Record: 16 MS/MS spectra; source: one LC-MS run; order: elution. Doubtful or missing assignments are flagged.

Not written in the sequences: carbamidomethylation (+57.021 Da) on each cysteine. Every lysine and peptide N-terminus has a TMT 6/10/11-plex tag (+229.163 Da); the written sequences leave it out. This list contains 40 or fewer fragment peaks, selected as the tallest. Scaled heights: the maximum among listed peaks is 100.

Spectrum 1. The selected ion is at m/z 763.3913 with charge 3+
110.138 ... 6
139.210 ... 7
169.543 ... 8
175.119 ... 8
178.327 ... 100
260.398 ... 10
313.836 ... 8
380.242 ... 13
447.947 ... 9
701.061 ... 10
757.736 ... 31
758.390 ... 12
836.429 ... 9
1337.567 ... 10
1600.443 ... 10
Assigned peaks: no ion series assigned
Call: not identified

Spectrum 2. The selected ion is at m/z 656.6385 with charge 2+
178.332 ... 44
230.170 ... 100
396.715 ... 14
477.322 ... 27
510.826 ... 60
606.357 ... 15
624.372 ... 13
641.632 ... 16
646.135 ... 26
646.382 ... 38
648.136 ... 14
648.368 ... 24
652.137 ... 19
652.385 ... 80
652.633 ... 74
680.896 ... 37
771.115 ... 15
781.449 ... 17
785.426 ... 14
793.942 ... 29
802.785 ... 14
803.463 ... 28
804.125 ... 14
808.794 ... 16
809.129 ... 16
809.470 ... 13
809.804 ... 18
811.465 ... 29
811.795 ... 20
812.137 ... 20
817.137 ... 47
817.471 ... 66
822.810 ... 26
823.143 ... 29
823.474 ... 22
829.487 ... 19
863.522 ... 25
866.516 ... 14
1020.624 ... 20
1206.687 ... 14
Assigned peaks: no ion series assigned
Call: no peptide assigned

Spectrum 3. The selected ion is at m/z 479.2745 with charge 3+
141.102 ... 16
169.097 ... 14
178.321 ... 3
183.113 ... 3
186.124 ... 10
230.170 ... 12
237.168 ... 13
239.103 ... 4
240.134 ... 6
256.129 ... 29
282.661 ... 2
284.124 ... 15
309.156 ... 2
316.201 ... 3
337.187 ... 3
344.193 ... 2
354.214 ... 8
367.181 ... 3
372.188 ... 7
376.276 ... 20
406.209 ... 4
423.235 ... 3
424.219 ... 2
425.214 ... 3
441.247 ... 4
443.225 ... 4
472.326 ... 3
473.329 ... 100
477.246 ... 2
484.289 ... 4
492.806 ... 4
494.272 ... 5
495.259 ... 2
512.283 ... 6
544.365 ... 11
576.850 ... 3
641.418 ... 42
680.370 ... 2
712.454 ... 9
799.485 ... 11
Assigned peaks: no ion series assigned
Call: no peptide assigned

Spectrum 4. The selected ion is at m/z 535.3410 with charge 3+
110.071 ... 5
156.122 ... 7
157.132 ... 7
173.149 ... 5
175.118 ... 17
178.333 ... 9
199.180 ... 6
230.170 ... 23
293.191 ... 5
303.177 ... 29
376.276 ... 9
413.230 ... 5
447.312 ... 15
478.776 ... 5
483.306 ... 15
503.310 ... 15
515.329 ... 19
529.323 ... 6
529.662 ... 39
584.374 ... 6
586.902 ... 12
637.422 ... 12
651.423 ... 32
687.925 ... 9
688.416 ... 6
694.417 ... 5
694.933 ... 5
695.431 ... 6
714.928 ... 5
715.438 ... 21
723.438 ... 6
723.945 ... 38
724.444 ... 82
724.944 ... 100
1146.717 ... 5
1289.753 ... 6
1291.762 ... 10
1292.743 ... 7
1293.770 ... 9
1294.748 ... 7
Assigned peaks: y1 175.118, intact tag 230.170, y2 303.177, precursor-NH3(3+) 529.662, b4(2+) 586.902, b5(2+) 651.423
Call: VKKEEQR (prob. 55%) / something unlisted (prob. 45%)

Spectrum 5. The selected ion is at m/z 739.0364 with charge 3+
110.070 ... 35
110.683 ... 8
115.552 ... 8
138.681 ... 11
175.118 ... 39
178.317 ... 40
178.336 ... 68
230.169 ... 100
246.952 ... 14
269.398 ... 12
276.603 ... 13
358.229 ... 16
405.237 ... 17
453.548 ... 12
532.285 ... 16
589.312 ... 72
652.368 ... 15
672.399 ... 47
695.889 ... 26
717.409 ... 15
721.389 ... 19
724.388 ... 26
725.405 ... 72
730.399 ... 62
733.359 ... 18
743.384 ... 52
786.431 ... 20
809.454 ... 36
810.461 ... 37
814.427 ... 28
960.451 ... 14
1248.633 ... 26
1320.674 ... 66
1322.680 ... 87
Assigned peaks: no ion series assigned
Call: not identified

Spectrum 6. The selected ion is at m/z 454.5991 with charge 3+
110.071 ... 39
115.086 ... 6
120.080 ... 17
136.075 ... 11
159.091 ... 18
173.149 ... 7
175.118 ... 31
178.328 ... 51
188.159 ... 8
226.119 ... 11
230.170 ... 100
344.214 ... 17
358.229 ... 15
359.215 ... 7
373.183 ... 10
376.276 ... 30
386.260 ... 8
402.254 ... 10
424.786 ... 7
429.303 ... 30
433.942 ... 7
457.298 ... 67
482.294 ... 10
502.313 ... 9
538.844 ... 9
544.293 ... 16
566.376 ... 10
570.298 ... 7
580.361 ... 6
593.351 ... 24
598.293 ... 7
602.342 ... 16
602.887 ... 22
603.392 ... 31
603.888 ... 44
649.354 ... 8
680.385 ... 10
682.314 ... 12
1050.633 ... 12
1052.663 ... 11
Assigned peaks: imm(H) 110.071, y1 175.118, intact tag 230.170, b2 344.214, a3 429.303, b3 457.298, y5 593.351, y6 680.385
Call: GGIPQSPALHR (prob. 90%)
Protein match: KICSTOR complex protein SZT2 (SZT2, Q5T011)

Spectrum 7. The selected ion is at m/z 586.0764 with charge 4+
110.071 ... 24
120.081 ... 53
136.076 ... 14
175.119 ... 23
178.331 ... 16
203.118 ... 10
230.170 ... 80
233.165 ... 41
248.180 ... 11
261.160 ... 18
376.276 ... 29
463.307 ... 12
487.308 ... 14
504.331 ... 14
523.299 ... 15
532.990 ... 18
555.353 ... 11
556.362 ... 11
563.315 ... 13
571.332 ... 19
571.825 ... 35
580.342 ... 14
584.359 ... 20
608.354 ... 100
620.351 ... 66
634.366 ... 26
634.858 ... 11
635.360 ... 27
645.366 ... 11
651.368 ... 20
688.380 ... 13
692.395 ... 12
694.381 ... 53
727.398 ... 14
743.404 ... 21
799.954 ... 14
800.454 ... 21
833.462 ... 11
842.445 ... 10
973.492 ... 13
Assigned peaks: no ion series assigned
Call: no reliable match

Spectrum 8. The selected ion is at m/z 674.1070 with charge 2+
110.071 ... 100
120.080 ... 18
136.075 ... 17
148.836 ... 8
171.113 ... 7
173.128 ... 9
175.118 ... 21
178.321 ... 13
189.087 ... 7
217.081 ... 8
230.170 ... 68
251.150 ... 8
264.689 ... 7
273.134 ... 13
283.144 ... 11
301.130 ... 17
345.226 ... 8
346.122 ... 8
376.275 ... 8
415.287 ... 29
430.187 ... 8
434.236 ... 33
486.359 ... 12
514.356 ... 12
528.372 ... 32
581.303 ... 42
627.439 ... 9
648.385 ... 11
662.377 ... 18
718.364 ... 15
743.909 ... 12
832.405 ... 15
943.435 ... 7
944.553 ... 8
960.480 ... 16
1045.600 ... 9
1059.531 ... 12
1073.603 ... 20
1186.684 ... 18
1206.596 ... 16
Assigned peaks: no ion series assigned
Call: no peptide assigned

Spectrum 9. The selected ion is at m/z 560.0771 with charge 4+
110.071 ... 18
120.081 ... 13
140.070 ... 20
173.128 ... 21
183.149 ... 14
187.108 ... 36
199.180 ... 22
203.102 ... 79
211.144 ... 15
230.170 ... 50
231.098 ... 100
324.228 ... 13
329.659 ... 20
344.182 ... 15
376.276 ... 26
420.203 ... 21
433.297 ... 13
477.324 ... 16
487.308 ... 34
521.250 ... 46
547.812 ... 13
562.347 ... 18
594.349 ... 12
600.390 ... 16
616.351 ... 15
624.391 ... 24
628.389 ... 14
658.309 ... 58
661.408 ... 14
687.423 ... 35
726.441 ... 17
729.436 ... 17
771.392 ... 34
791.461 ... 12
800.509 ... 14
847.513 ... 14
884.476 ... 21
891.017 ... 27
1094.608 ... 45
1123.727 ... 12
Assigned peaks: no ion series assigned
Call: not identified

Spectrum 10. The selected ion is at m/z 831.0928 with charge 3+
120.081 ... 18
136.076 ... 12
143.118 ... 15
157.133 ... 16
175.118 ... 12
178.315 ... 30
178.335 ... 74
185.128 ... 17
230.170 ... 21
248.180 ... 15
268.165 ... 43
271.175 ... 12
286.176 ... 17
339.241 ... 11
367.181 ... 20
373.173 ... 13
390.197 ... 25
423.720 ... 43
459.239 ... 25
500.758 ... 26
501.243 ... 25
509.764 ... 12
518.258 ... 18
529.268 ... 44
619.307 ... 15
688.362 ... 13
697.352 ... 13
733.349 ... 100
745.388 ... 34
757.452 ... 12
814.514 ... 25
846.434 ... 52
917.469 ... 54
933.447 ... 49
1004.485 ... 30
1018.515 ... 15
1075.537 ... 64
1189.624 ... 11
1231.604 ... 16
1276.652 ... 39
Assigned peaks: no ion series assigned
Call: unidentified

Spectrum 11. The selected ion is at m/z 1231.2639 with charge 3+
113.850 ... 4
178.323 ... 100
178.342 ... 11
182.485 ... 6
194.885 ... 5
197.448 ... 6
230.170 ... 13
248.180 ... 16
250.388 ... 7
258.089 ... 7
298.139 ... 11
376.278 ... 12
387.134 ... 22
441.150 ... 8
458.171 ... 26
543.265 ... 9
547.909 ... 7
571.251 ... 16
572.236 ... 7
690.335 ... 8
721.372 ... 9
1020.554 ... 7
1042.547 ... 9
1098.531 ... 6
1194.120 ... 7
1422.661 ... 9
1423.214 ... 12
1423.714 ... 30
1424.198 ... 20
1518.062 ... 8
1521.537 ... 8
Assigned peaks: no ion series assigned
Call: none found

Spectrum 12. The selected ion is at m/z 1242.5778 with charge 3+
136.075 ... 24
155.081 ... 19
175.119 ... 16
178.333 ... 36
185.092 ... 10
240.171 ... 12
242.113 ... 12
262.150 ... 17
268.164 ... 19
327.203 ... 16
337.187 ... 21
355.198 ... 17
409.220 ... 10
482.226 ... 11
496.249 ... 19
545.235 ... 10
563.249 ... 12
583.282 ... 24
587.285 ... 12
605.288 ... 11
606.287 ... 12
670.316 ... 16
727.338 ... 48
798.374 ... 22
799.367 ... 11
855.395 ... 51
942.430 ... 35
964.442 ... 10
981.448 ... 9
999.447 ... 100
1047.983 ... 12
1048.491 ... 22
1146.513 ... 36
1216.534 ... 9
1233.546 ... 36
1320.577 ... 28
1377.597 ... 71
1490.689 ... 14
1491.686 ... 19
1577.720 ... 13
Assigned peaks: no ion series assigned
Call: no confident match

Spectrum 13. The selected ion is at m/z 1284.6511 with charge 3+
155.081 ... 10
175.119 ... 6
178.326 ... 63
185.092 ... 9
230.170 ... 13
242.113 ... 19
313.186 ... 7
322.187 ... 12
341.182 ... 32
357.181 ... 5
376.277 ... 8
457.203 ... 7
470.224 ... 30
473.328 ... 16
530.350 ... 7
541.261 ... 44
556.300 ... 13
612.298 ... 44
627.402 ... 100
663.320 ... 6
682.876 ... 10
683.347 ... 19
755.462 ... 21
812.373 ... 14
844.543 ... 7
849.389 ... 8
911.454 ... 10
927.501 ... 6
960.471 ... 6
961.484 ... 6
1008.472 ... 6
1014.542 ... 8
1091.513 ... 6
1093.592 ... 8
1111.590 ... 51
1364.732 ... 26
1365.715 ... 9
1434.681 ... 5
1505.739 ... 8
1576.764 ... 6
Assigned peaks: no ion series assigned
Call: none found

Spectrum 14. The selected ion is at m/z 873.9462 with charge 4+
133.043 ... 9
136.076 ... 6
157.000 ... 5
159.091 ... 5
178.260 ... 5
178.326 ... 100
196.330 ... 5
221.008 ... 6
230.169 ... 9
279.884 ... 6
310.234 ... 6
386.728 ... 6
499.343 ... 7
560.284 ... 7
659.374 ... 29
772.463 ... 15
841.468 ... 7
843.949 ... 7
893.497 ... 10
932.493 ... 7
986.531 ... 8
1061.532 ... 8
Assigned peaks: no ion series assigned
Call: none found

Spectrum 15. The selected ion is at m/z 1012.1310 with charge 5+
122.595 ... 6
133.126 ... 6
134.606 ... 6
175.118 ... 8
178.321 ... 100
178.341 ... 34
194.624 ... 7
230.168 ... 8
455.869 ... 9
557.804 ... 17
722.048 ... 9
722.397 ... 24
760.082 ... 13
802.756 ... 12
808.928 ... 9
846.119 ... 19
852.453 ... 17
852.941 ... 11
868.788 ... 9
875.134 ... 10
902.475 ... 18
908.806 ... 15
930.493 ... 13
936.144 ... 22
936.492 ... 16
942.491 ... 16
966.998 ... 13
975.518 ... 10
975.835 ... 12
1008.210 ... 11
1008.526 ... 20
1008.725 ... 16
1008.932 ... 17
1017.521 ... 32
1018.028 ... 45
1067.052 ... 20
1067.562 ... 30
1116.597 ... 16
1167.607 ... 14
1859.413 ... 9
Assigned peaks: no ion series assigned
Call: no reliable match

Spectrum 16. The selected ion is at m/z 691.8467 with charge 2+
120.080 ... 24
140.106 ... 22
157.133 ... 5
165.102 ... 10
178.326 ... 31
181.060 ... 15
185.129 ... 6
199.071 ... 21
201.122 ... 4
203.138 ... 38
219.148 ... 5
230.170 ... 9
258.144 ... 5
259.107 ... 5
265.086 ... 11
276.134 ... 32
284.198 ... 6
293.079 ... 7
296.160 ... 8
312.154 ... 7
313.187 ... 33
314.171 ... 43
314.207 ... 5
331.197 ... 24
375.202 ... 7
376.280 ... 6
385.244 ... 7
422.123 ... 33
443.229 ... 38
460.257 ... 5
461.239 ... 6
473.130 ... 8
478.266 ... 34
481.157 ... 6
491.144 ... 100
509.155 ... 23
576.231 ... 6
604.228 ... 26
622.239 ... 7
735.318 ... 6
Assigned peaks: no ion series assigned
Call: unassigned

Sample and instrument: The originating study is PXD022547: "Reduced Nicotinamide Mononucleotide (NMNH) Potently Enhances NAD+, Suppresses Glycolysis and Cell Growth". Species of origin: Homo sapiens. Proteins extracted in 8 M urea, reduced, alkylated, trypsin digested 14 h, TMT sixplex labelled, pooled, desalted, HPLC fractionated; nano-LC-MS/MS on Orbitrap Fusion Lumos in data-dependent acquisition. Sample details: material: cultured cells. The digest was prepared with trypsin. Mass spectrometer Orbitrap Fusion Lumos, fragmentation HCD.